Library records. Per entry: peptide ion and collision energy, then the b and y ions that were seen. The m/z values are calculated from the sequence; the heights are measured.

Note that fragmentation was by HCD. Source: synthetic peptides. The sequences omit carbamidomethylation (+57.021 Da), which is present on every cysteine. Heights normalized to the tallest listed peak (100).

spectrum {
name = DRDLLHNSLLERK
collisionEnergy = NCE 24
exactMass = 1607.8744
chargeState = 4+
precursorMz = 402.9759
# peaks
> 147.113 / 3 = y(1)
> 152.111 / 16 = y(2)(2+)
> 272.135 / 1 = b(2)
> 273.174 / 9 = y(4)(2+)
> 303.214 / 7 = y(2)
> 317.826 / 4 = b(8)(3+)
> 332.858 / 22 = y(8)(3+)
> 370.552 / 4 = y(9)(3+)
> 373.232 / 5 = y(6)(2+)
> 375.698 / 13 = b(6)(2+)
> 387.162 / 19 = b(3)
> 408.247 / 12 = y(10)(3+)
> 430.253 / 22 = y(7)(2+)
> 432.257 / 52 = y(3)
> 432.720 / 26 = b(7)(2+)
> 446.589 / 1 = y(11)(3+)
> 476.236 / 100 = b(8)(2+)
> 488.264 / 8 = b(12)(3+)
> 498.783 / 44 = y(8)(2+)
> 500.246 / 27 = b(4)
> 532.778 / 24 = b(9)(2+)
> 545.341 / 37 = y(4)
> 555.325 / 6 = y(9)(2+)
> 589.320 / 3 = b(10)(2+)
> 613.330 / 21 = b(5)
> 653.841 / 5 = b(11)(2+)
> 658.425 / 2 = y(5)
> 745.457 / 2 = y(6)
> 750.389 / 2 = b(6)
> 859.500 / 2 = y(7)
}

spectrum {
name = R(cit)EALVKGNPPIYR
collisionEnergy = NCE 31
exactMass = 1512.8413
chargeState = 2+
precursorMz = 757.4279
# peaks
> 175.119 / 11 = y(1)
> 287.135 / 6 = b(2)
> 338.182 / 5 = y(2)
> 358.172 / 21 = b(3)
> 471.256 / 13 = b(4)
> 472.769 / 15 = y(8)(2+)
> 522.303 / 10 = y(9)(2+)
> 548.319 / 6 = y(4)
> 570.325 / 3 = b(5)
> 578.846 / 7 = y(10)(2+)
> 614.364 / 30 = y(11)(2+)
> 645.372 / 58 = y(5)
> 670.372 / 5 = b(12)(2+)
> 678.885 / 68 = y(12)(2+)
> 755.441 / 3 = b(7)
> 759.415 / 16 = y(6)
> 816.436 / 100 = y(7)
> 869.484 / 8 = b(8)
> 944.531 / 86 = y(8)
> 1043.600 / 45 = y(9)
> 1156.684 / 16 = y(10)
> 1227.721 / 15 = y(11)
> 1356.763 / 6 = y(12)
}

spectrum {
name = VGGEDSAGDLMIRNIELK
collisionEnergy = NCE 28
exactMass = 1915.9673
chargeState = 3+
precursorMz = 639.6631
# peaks
> 147.113 / 3 = y(1)
> 157.097 / 9 = b(2)
> 214.119 / 4 = b(3)
> 260.197 / 7 = y(2)
> 343.161 / 3 = b(4)
> 389.239 / 1 = y(3)
> 458.188 / 2 = b(5)
> 565.342 / 5 = y(9)(2+)
> 651.366 / 14 = y(11)(2+)
> 686.884 / 15 = y(12)(2+)
> 730.401 / 25 = y(13)(2+)
> 772.468 / 1 = y(6)
> 787.914 / 41 = y(14)(2+)
> 852.435 / 8 = y(15)(2+)
> 880.946 / 39 = y(16)(2+)
> 909.457 / 100 = y(17)(2+)
> 1016.592 / 1 = y(8)
> 1129.676 / 2 = y(9)
> 1301.725 / 2 = y(11)
}

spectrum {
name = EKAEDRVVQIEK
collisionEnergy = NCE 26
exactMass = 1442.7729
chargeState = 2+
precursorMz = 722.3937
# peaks
> 147.113 / 52 = y(1)
> 258.145 / 46 = b(2)
> 276.155 / 60 = y(2)
> 389.239 / 41 = y(3)
> 517.298 / 15 = y(4)
> 528.278 / 34 = b(9)(2+)
> 573.251 / 20 = b(5)
> 584.820 / 47 = b(10)(2+)
> 593.825 / 13 = y(10)(2+)
> 649.341 / 100 = b(11)(2+)
> 657.872 / 76 = y(11)(2+)
> 871.536 / 42 = y(7)
> 927.489 / 37 = b(8)
> 986.563 / 15 = y(8)
> 1055.548 / 36 = b(9)
> 1168.632 / 81 = b(10)
> 1186.643 / 33 = y(10)
> 1297.675 / 40 = b(11)
}

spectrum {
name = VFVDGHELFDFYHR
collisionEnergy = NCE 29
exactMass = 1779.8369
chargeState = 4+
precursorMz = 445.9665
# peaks
> 175.119 / 59 = y(1)
> 247.144 / 38 = b(2)
> 311.658 / 18 = y(4)(2+)
> 312.178 / 64 = y(2)
> 369.172 / 16 = y(5)(2+)
> 440.876 / 14 = y(10)(3+)
> 475.241 / 100 = y(3)
> 512.241 / 13 = y(12)(3+)
> 622.310 / 60 = y(4)
> 632.299 / 18 = y(9)(2+)
> 660.810 / 13 = y(10)(2+)
> 718.323 / 91 = y(11)(2+)
> 737.337 / 81 = y(5)
> 767.857 / 29 = y(12)(2+)
> 884.405 / 58 = y(6)
> 997.489 / 32 = y(7)
}

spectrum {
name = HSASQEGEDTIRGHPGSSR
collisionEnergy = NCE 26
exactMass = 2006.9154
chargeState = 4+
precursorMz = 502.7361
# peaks
> 225.098 / 14 = b(2)
> 233.117 / 2 = y(7)(3+)
> 252.132 / 100 = y(5)(2+)
> 256.117 / 2 = b(5)(2+)
> 296.135 / 4 = b(3)
> 320.638 / 9 = b(6)(2+)
> 349.149 / 4 = b(7)(2+)
> 349.183 / 3 = y(3)
> 356.528 / 8 = y(10)(3+)
> 383.167 / 10 = b(4)
> 394.871 / 6 = y(11)(3+)
> 406.204 / 14 = y(4)
> 427.223 / 2 = y(8)(2+)
> 437.885 / 3 = y(12)(3+)
> 456.892 / 19 = y(13)(3+)
> 483.765 / 4 = y(9)(2+)
> 499.906 / 5 = y(14)(3+)
> 511.226 / 25 = b(5)
> 534.289 / 11 = y(10)(2+)
> 542.592 / 3 = y(15)(3+)
> 553.921 / 2 = b(16)(3+)
> 571.603 / 11 = y(16)(3+)
> 591.802 / 32 = y(11)(2+)
> 595.282 / 13 = y(17)(3+)
> 624.293 / 14 = y(18)(3+)
> 640.269 / 15 = b(6)
> 656.324 / 17 = y(12)(2+)
> 684.834 / 55 = y(13)(2+)
> 697.290 / 9 = b(7)
> 749.356 / 19 = y(14)(2+)
> 753.340 / 46 = b(14)(2+)
> 813.385 / 2 = y(15)(2+)
> 826.333 / 2 = b(8)
> 856.901 / 4 = y(16)(2+)
> 941.360 / 2 = b(9)
}

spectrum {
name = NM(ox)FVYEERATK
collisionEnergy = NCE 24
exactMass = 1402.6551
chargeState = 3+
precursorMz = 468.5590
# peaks
> 147.113 / 3 = y(1)
> 238.153 / 1 = y(4)(2+)
> 262.086 / 25 = b(2)
> 302.674 / 13 = y(5)(2+)
> 367.196 / 4 = y(6)(2+)
> 409.154 / 4 = b(3)
> 448.727 / 46 = y(7)(2+)
> 475.299 / 1 = y(4)
> 498.261 / 57 = y(8)(2+)
> 508.222 / 2 = b(4)
> 571.796 / 100 = y(9)(2+)
> 604.341 / 3 = y(5)
> 645.313 / 14 = y(10)(2+)
> 733.384 / 4 = y(6)
> 896.447 / 12 = y(7)
> 995.516 / 1 = y(8)
}

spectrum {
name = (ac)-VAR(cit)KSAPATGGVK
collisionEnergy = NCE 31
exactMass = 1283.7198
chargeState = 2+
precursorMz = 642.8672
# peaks
> 147.113 / 14 = y(1)
> 213.123 / 18 = b(2)
> 246.181 / 3 = y(2)
> 303.203 / 3 = y(3)
> 360.224 / 7 = y(4)
> 370.208 / 3 = b(3)
> 458.267 / 34 = y(10)(2+)
> 461.272 / 6 = y(5)
> 532.309 / 2 = y(6)
> 536.809 / 11 = y(11)(2+)
> 572.328 / 29 = y(12)(2+)
> 585.336 / 3 = b(5)
> 629.362 / 51 = y(7)
> 656.373 / 6 = b(6)
> 700.399 / 27 = y(8)
> 787.431 / 100 = y(9)
> 915.526 / 96 = y(10)
> 1039.553 / 2 = b(11)
> 1072.611 / 2 = y(11)
}

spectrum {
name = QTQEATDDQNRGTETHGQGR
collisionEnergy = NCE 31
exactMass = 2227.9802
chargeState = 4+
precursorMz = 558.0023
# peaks
> 230.114 / 16 = b(2)
> 277.643 / 13 = y(5)(2+)
> 328.167 / 28 = y(6)(2+)
> 360.199 / 3 = y(3)
> 417.220 / 44 = y(4)
> 447.552 / 24 = y(12)(3+)
> 485.894 / 22 = y(13)(3+)
> 524.237 / 33 = y(14)(3+)
> 557.919 / 100 = y(15)(3+)
> 558.252 / 99 = b(5)
> 581.598 / 80 = y(16)(3+)
> 606.795 / 11 = y(11)(2+)
> 624.612 / 18 = y(17)(3+)
> 670.824 / 10 = y(12)(2+)
> 728.338 / 31 = y(13)(2+)
> 785.851 / 29 = y(14)(2+)
> 836.375 / 22 = y(15)(2+)
> 871.894 / 16 = y(16)(2+)
> 936.415 / 4 = y(17)(2+)
}